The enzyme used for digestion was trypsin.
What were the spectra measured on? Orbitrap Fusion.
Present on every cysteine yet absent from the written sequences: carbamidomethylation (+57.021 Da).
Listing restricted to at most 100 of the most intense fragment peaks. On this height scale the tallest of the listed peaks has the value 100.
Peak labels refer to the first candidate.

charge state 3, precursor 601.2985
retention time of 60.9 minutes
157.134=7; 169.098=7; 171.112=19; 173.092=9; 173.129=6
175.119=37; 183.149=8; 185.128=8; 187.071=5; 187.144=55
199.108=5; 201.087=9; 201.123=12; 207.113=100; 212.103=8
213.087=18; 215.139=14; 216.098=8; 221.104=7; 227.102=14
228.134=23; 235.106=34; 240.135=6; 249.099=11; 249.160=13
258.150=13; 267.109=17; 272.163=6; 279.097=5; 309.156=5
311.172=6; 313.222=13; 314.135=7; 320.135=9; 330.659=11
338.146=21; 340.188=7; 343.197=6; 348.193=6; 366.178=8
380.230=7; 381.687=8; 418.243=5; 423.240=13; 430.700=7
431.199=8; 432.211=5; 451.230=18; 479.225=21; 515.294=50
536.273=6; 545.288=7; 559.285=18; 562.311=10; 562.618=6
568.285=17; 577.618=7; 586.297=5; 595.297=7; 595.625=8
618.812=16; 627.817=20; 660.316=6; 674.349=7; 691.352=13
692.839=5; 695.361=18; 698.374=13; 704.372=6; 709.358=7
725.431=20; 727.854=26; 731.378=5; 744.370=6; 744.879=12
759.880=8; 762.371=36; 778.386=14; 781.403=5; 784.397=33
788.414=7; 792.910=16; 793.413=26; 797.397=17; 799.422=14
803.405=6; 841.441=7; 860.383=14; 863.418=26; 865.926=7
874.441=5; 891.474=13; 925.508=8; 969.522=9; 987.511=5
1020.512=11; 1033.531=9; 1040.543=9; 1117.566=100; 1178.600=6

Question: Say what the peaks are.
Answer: 175.119 = y1 | 562.311 = y4 | 691.352 = y5 | 778.386 = y6 | 891.474 = y7 | 1020.512 = y8 | 1117.566 = y9 | 559.285 = y9++ | 627.817 = y10++ | 727.854 = y12++ | 784.397 = y13++ | 865.926 = y14++ | 577.618 = y14+++ | 235.106 = b2 | 348.193 = b3 | 545.288 = y4-NH3 | 874.441 = y7-NH3 | 618.812 = y10-H2O++ | 207.113 = a2 | 595.297 = precursor-H2O+++ | 595.625 = precursor-NH3+++ | 320.135 = internal-AEH-H2O | 338.146 = internal-AEH | 340.188 = internal-PEL | 451.230 = internal-LAEH

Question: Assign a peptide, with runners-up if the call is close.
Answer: AYLAEHPELSEMQKR 99%